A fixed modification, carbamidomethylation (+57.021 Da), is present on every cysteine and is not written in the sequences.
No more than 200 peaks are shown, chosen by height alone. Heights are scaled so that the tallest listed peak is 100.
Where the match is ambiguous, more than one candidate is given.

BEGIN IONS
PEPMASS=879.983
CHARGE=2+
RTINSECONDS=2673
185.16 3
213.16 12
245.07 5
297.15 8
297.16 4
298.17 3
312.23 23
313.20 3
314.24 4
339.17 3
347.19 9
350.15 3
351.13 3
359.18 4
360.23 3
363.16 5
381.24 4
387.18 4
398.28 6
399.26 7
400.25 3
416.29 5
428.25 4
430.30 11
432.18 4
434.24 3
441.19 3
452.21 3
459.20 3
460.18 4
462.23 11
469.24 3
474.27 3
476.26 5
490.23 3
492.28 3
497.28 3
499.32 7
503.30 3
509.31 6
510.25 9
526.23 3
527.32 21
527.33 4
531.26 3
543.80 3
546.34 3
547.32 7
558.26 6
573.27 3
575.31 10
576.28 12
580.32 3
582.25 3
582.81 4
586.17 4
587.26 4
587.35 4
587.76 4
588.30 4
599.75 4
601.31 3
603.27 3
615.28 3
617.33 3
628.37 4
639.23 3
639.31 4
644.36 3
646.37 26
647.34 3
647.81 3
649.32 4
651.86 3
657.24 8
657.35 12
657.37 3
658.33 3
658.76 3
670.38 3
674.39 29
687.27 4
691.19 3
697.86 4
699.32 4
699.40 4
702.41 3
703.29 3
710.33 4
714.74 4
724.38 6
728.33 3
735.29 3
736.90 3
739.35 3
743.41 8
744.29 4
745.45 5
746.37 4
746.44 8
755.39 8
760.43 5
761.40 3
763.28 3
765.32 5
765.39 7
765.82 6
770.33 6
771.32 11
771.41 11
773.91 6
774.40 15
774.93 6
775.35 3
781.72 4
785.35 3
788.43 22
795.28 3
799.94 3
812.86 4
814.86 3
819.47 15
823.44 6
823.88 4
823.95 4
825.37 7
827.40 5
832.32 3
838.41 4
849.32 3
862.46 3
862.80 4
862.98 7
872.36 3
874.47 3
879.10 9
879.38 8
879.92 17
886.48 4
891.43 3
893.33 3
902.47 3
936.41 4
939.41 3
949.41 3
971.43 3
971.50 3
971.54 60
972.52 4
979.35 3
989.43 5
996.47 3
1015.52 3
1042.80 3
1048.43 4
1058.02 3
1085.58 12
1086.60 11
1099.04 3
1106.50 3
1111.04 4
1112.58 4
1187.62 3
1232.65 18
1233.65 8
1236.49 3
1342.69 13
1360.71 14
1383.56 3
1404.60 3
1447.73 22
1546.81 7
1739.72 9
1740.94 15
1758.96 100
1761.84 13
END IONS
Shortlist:
1. IVVSQFNPEVTDGLLK - near certain, 99%
PTMs: none
Calculated mass: 1757.9564 Da
Share of listed intensity explained: 41%
Cleavages seen: 10 of 15
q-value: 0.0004
Protein's organism: Caulobacter vibrioides
Neutral mass: 1757.951 Da
Residues whose order the peaks leave open: P8-E9, T11-D12, G13-K16
Annotated peaks: 312.23 = b3, 363.16 = SQF internal, 399.26 = b4, 430.30 = y4, 462.23 = VSQF internal, 499.32 = a5, 509.31 = b5-H2O, 527.32 = b5, 628.37 = y6-H2O, 646.37 = y6, 674.39 = b6, 724.38 = y13++, 745.45 = y7, 760.43 = a7, 765.39 = y14-NH3++, 771.41 = b7-NH3, 773.91 = y14++, 788.43 = b7, 823.44 = y15++, 823.95 = y15++ iso1, 971.54 = y9, 1085.58 = y10, 1232.65 = y11, 1233.65 = y11 iso1, 1342.69 = y12-H2O, 1360.71 = y12, 1447.73 = y13, 1546.81 = y14, 1758.96 = precursor

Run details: Source species: Caulobacter vibrioides NA1000. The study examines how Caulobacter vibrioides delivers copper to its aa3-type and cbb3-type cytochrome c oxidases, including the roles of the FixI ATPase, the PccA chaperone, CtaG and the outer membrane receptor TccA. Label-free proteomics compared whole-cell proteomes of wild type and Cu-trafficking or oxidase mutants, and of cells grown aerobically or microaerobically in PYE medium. Sample details: strain: NA1000; material: whole cells. Digestion protease: trypsin. Mass spectrometer used: timsTOF Pro.